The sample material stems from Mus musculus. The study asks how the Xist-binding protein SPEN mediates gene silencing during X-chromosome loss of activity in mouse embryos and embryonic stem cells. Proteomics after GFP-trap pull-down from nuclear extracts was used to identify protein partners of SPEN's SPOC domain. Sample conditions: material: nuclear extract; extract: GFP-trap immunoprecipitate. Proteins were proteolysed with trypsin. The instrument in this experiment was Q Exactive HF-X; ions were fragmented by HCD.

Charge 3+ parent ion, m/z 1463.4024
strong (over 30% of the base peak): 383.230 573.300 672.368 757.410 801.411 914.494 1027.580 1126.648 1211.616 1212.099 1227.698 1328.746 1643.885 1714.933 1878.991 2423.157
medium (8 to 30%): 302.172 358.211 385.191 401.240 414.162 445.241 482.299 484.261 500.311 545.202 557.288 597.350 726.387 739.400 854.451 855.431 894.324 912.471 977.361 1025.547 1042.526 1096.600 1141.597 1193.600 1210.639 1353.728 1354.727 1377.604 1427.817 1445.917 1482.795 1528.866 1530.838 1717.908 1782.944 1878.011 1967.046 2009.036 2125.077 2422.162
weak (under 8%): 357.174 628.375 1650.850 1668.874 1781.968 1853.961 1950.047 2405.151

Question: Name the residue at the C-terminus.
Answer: Lysine [K].

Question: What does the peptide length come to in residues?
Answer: 40 residues.

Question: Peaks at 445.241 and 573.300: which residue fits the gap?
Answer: A residue mass of 128.059, that of glutamine (Q), matches the observed gap of 128.059.

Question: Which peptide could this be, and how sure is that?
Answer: SITVVQEPGMVVLEWLANPSNDMYADTVTTVILEVQSNPK
Confidence: secure

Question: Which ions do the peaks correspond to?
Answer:
m/z 358.21: y3 +NPK
m/z 445.24: y4 +S
m/z 573.30: y5 +Q
m/z 672.37: y6 +V
m/z 801.41: y7 +E
m/z 914.49: y8 +L
m/z 1027.58: y9 +I
m/z 1126.65: y10 +V
m/z 1227.70: y11 +T
m/z 1328.75: y12 +T
m/z 1427.82: y13 +V
m/z 1528.87: y14 +T
m/z 1643.89: y15 +D
m/z 1714.93: y16 +A
m/z 1878.01: y17 +Y
m/z 2009.04: y18 +M
m/z 2422.16: y22
m/z 302.17: b3 +SIT
m/z 401.24: b4 +V
m/z 500.31: b5 +V
m/z 628.38: b6 +Q
m/z 757.41: b7 +E
m/z 1042.53: b10 +PGM
m/z 1141.60: b11 +V
m/z 1482.80: b14 +VLE
m/z 1668.87: b15 +W
m/z 1781.97: b16 +L
m/z 1967.05: b18 +AN
m/z 2405.15: y22-NH3
m/z 383.23: b4-H2O
m/z 482.30: b5-H2O
m/z 739.40: b7-H2O
m/z 1650.85: b15-H2O
m/z 385.19: PGMV internal
m/z 414.16: PSND internal
m/z 484.26: PGMVV internal
m/z 545.20: PSNDM internal
m/z 2423.16: y22 13C

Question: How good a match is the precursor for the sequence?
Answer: The theoretical m/z is 1463.4062, which gives an error of -2.6 ppm.

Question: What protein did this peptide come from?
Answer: Cleavage and polyadenylation specificity factor subunit 3 (Cpsf3, Q9QXK7), residues 553 to 592.

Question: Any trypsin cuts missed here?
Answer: There are none.